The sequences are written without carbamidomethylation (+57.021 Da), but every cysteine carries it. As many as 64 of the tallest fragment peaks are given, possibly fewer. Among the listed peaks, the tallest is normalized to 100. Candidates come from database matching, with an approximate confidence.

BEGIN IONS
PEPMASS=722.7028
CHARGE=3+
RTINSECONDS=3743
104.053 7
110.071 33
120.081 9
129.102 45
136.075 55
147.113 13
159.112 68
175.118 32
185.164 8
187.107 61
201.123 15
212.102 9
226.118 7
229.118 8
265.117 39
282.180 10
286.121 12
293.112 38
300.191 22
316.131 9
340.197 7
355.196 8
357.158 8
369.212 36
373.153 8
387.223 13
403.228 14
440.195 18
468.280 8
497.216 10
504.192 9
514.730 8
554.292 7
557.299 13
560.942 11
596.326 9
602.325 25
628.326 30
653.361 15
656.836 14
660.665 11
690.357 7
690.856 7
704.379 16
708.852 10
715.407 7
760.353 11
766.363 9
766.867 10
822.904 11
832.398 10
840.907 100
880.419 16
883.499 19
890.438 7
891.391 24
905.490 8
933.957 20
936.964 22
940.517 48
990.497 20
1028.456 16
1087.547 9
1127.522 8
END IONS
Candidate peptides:
* SVLSVPNKDVVHMQNDVER (0.99)
PTMs: none
Formula: C91H152N28O31S
Monoisotopic mass: 2165.0899 Da
Share of listed intensity explained: 50%
Protein's organism: Homo sapiens
Precursor neutral mass: 2165.087 Da
Labelled peaks:
104.053: immonium M
110.071: immonium H
159.112: a2
175.118: y1
187.107: b2
201.123: internal LS
212.102: internal PN
229.118: internal VE
282.180: b3-H2O
300.191: b3
340.197: internal PNK
369.212: b4-H2O
387.223: b4
403.228: y3
468.280: b5-H2O
514.730: y8 2+
554.292: internal PNKDV
653.361: internal PNKDVV
660.665: y17 3+
760.353: y6
832.398: y14-NH3 2+
840.907: y14 2+
890.438: y15 2+
891.391: y7
933.957: y16 2+
990.497: y17 2+
1028.456: y8
1127.522: y9

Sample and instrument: Organism(s): Homo sapiens. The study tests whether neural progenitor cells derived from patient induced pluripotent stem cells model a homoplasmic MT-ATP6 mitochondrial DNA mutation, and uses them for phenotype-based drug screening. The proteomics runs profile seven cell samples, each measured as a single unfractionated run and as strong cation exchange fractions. The sample: method: strong cation exchange fractionation; extract: strong cation exchange peptide fraction; fraction: SCX fraction X. For digestion, trypsin was used. Spectra were acquired by HCD fragmentation.